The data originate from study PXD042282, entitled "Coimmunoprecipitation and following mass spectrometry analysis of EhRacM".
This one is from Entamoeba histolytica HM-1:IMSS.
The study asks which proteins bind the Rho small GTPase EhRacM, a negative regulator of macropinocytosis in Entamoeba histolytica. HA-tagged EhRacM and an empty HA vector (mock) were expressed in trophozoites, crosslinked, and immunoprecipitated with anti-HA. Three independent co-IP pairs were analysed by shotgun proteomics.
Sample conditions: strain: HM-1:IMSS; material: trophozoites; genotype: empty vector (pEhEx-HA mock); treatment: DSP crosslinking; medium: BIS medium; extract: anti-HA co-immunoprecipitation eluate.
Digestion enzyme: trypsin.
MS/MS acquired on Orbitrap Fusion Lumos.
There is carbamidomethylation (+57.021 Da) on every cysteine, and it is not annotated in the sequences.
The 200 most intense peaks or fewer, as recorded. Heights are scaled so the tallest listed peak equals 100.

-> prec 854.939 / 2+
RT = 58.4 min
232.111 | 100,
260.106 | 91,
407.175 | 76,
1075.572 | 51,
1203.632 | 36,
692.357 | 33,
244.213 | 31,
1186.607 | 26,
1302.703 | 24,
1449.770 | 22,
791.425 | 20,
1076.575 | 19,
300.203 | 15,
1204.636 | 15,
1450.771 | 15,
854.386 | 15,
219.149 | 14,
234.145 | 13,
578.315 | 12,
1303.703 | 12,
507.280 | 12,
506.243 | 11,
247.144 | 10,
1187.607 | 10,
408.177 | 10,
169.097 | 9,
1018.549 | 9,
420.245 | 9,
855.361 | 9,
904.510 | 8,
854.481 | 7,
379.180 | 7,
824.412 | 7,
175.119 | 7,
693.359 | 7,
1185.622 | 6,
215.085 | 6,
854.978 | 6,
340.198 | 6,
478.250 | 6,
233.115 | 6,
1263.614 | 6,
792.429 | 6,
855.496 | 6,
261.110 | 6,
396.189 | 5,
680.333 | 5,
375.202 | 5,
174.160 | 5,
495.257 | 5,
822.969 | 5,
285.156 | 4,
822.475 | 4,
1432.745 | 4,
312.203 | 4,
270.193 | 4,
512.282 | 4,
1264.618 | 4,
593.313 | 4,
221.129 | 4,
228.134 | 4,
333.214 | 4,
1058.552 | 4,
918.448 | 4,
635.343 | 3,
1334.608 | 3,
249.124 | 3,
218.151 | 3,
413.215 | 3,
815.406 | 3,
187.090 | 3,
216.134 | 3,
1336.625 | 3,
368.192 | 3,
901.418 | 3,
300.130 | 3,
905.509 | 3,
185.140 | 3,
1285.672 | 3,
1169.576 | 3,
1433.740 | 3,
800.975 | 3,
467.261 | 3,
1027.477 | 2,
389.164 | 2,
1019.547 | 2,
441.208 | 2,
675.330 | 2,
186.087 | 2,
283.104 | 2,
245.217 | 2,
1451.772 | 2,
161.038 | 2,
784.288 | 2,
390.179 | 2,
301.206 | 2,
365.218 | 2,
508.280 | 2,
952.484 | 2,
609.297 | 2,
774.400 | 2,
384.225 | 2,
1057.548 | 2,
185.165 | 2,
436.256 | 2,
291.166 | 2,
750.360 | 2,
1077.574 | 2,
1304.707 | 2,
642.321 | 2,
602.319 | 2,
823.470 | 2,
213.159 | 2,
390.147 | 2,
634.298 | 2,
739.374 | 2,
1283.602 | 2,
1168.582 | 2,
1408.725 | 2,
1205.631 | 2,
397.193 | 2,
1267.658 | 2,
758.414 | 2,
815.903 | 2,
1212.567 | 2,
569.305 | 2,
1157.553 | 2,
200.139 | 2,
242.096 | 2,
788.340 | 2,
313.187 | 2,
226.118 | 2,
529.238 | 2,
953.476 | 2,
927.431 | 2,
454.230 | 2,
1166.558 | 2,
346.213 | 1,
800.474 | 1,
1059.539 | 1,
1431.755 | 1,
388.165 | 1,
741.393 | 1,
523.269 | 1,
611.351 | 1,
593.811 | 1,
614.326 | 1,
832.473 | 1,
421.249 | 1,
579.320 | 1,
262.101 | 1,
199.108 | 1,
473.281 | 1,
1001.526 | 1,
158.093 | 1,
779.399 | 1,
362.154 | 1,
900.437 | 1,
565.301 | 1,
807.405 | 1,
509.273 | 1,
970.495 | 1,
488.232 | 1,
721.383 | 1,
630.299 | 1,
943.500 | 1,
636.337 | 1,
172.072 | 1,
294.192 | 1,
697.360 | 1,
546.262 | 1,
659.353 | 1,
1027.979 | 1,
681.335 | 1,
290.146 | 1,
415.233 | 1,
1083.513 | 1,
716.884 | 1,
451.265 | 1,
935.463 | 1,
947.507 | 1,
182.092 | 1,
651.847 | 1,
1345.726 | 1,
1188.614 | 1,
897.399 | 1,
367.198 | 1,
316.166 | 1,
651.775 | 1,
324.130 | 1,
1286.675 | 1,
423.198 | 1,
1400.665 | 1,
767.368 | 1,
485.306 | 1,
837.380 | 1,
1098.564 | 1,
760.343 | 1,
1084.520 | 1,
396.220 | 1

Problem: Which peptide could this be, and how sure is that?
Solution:
1. CVFVQGNLVNASSVSK - confident, 99%

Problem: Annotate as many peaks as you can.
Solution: int(QG-28) = 158.093 | int(GN) = 172.072 | int(LV-28) = 185.165 | int(QG) = 186.087 | int(VQ-28) = 200.139 | int(LV) = 213.159 | y2-18 = 216.134 | int(VF-28) = 219.149 | int(VQ) = 228.134 | a2 = 232.111 | a2 isotope = 233.115 | y2 = 234.145 | b2-18 = 242.096 | int(VF) = 247.144 | b2 = 260.106 | b2 isotope = 261.110 | int(VQG) = 285.156 | int(QGN) = 300.130 | y3 = 333.214 | int(VFV) = 346.213 | int(FVQ) = 375.202 | a3 = 379.180 | int(GNLV) = 384.225 | b3-18 = 389.164 | y8(2+) = 396.220 | b3 = 407.175 | b3 isotope = 408.177 | int(QGNL) = 413.215 | y4 = 420.245 | y4 isotope = 421.249 | a4 = 478.250 | b4-18 = 488.232 | b4 = 506.243 | y5 = 507.280 | y5 isotope = 508.280 | y6 = 578.315 | y6 isotope = 579.320 | y12-18(2+) = 593.313 | y12-18(2+) isotope = 593.811 | y12(2+) = 602.319 | b5 = 634.298 | y7-17 = 675.330 | y7 = 692.357 | y7 isotope = 693.359 | y8-17 = 774.400 | b7-17 = 788.340 | y8 = 791.425 | y8 isotope = 792.429 | b8-18 = 900.437 | b8-17 = 901.418 | y9 = 904.510 | y9 isotope = 905.509 | b8 = 918.448 | y10-17 = 1001.526 | y10 = 1018.549 | y10 isotope = 1019.547 | y11-17 = 1058.552 | y11 = 1075.572 | y11 isotope = 1076.575 | y11 2nd isotope = 1077.574 | y12-18 = 1185.622 | y12-17 = 1186.607 | y12-17 isotope = 1187.607 | y12-17 2nd isotope = 1188.614 | y12 = 1203.632 | y12 isotope = 1204.636 | y12 2nd isotope = 1205.631 | y13-17 = 1285.672 | y13-17 isotope = 1286.675 | y13 = 1302.703 | y13 isotope = 1303.703 | y13 2nd isotope = 1304.707 | y14-18 = 1431.755 | y14-17 = 1432.745 | y14-17 isotope = 1433.740 | y14 = 1449.770 | y14 isotope = 1450.771 | y14 2nd isotope = 1451.772

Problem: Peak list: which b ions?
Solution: b2, b3, b4, b5 and b8.